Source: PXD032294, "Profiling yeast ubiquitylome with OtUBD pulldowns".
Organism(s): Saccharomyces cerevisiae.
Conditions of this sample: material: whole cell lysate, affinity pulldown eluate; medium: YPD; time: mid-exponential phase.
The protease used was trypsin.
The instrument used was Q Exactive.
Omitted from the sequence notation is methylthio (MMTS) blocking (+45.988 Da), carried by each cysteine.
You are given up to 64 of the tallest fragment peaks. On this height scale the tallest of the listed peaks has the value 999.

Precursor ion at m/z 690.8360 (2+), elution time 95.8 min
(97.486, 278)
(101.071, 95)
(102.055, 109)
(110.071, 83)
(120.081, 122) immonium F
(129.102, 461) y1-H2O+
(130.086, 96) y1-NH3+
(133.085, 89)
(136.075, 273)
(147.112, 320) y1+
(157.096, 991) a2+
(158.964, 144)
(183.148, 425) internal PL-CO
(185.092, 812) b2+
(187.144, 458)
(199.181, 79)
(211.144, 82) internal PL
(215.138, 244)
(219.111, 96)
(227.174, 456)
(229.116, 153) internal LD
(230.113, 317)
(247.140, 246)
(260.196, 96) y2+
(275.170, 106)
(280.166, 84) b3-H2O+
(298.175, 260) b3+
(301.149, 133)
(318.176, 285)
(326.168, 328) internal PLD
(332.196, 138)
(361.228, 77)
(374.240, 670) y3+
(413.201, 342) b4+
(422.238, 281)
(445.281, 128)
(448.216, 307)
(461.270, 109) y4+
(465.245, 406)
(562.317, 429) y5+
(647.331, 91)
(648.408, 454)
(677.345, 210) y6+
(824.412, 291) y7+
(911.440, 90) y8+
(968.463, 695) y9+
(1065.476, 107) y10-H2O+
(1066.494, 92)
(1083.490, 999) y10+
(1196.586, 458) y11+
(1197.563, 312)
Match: SPLDGSFDTSNLK
How sure: 99%
Other possibilities: -
Elemental formula: C59H93N15O23 | Monoisotopic mass: 1379.6569 Da | Explained intensity: 60% | Observed mass: 1379.657 Da